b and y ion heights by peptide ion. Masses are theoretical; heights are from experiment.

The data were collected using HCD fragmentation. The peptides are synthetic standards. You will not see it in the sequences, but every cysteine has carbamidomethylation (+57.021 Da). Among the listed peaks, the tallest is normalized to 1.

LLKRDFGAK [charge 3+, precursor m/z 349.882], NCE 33
BEGIN PEAKS
147.113 1.000 y1
218.150 0.310 y2
227.175 0.070 b2
275.171 0.210 y3
347.188 0.080 y6++
411.235 0.530 y7++
422.240 0.340 y4
467.777 0.630 y8++
537.267 0.080 y5
693.368 0.440 y6
821.463 0.110 y7
END PEAKS

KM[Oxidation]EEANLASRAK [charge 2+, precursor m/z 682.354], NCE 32
BEGIN PEAKS
276.138 0.154 b2
374.251 0.103 y3
405.180 0.077 b3
461.283 0.154 y4
532.320 0.333 y5
618.306 0.436 y11++
645.404 0.231 y6
759.447 0.359 y7
830.484 0.667 y8
959.527 0.487 y9
1088.569 1.000 y10
1235.605 0.179 y11
END PEAKS

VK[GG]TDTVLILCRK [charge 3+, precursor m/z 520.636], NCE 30
BEGIN PEAKS
147.113 0.050 y1
232.126 0.010 y3++
288.668 0.120 y4++
303.214 0.030 y2
330.172 0.050 b5++
342.214 0.080 b2
345.210 0.200 y5++
379.706 0.010 b6++
401.752 0.240 y6++
436.248 0.030 b7++
451.286 0.030 y7++
463.245 0.380 y3
501.810 0.090 y8++
558.288 0.060 b4
559.324 0.090 y9++
576.329 1.000 y4
609.847 0.790 y10++
659.336 0.390 b5
689.413 0.870 y5
730.916 0.350 y11++
758.404 0.600 b6
802.497 0.500 y6
871.488 0.270 b7
901.565 0.030 y7
984.572 0.050 b8
1002.613 0.030 y8
1117.640 0.020 y9
END PEAKS

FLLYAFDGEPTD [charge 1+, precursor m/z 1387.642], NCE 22
BEGIN PEAKS
332.145 0.070 y3
374.244 0.020 b3
537.307 0.030 b4
608.344 0.080 b5
633.236 0.020 y6
755.413 0.110 b6
780.305 0.130 y7
851.342 0.070 y8
870.440 0.140 b7
927.461 0.060 b8
1014.405 0.050 y9
1056.504 1.000 b9
1127.489 0.030 y10
1153.556 0.020 b10
1254.604 0.040 b11
END PEAKS

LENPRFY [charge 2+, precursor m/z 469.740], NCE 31
BEGIN PEAKS
182.081 0.030 y1
243.134 0.260 b2
291.655 0.040 y4++
329.150 0.020 y2
357.177 0.010 b3
485.251 0.040 y3
582.303 0.550 y4
610.331 0.020 b5
696.346 1.000 y5
757.399 0.010 b6
825.389 0.450 y6
END PEAKS

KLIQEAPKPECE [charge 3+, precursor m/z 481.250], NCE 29
BEGIN PEAKS
148.060 0.590 y1
242.168 0.040 b4++
242.186 0.050 b2
306.689 0.230 b5++
308.091 0.260 y2
342.208 0.040 b6++
355.270 0.270 b3
380.171 0.330 y6++
415.689 0.010 y7++
437.134 0.020 y3
483.329 0.330 b4
503.308 0.020 b9++
534.186 0.570 y4
567.830 0.350 b10++
612.372 1.000 b5
647.845 0.160 b11++
662.281 0.070 y5
683.409 0.260 b6
759.334 0.810 y6
830.371 0.030 y7
908.556 0.050 b8
END PEAKS

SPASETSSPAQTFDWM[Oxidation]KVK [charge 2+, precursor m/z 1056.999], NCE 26
BEGIN PEAKS
185.092 0.090 b2
256.129 0.160 b3
374.276 0.060 y3
472.204 0.190 b5
573.251 0.230 b6
660.284 0.140 b7
707.391 0.350 y5
727.361 0.070 y12++
747.316 0.240 b8
821.401 0.110 y14++
822.418 0.120 y6
885.922 0.080 y15++
915.405 0.110 b10
929.438 0.250 y16++
964.957 0.180 y17++
969.486 0.140 y7
983.946 0.210 b18++
1013.483 0.170 y18++
1043.464 0.100 b11
1070.534 0.190 y8
1198.593 0.090 y9
1269.630 0.060 y10
1366.682 1.000 y11
1406.607 0.200 b14
1453.714 0.310 y12
1540.746 0.340 y13
1641.794 0.190 y14
END PEAKS

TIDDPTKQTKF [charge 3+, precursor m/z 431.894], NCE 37
BEGIN PEAKS
166.086 0.530 y1
215.139 0.260 b2
294.181 0.360 y2
326.195 0.020 y5++
330.166 0.050 b3
376.719 0.050 y6++
386.198 0.080 b7++
395.229 0.210 y3
425.245 1.000 y7++
445.193 0.040 b4
482.759 0.090 y8++
523.287 0.240 y4
540.272 0.080 y9++
542.246 0.020 b5
596.814 0.020 y10++
651.382 0.410 y5
752.430 0.470 y6
849.483 0.350 y7
899.447 0.020 b8
964.510 0.020 y8
1079.537 0.050 y9
END PEAKS

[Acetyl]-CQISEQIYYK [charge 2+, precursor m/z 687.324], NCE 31
BEGIN PEAKS
147.113 0.540 y1
310.176 0.250 y2
331.107 0.630 b2
444.191 0.340 b3
473.239 0.560 y3
586.324 0.280 y4
843.425 0.150 y6
901.408 0.130 b7
930.457 1.000 y7
1043.541 0.440 y8
1171.599 0.260 y9
END PEAKS

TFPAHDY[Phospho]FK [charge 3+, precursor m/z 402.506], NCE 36
BEGIN PEAKS
147.113 0.620 y1
249.123 0.090 b2
294.181 0.360 y2
395.152 0.950 y5++
430.671 0.200 y6++
479.197 0.120 y7++
537.211 0.560 y3
652.238 1.000 y4
789.297 0.480 y5
860.334 0.280 y6
END PEAKS

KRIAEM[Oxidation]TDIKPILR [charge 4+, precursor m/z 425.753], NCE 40
BEGIN PEAKS
175.119 0.265 y1
249.674 0.143 y4++
285.203 0.031 b2
288.203 0.184 y2
299.687 0.020 b5++
313.721 0.031 y5++
373.205 0.020 b6++
398.287 0.010 b3
401.287 0.204 y3
469.325 0.041 b4
481.242 0.041 b8++
498.340 1.000 y4
598.367 0.071 b5
626.435 0.071 y5
739.519 0.020 y6
745.403 0.010 b6
961.477 0.031 b8
END PEAKS

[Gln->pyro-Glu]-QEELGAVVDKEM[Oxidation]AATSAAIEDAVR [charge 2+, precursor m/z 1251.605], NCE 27
BEGIN PEAKS
175.119 0.340 y1
274.187 0.060 y2
345.224 0.500 y3
370.124 0.080 b3
460.251 0.230 y4
483.209 0.140 b4
540.230 0.670 b5
589.294 0.330 y5
611.267 1.000 b6
702.378 0.120 y6
710.336 0.650 b7
773.415 0.210 y7
789.893 0.730 y15++
809.404 0.170 b8
844.452 0.150 y8
847.407 0.300 y16++
896.941 0.340 y17++
931.484 0.340 y9
946.475 0.380 y18++
981.994 0.120 y19++
1010.504 0.350 y20++
1032.532 0.510 y10
1067.046 0.140 y21++
1103.569 0.400 y11
1131.568 0.160 y22++
1174.606 0.310 y12
1181.568 0.330 b11
1321.642 0.270 y13
1328.604 0.120 b12
1399.641 0.100 b13
1450.684 0.320 y14
1578.779 0.170 y15
1693.806 0.280 y16
1792.875 0.180 y17
END PEAKS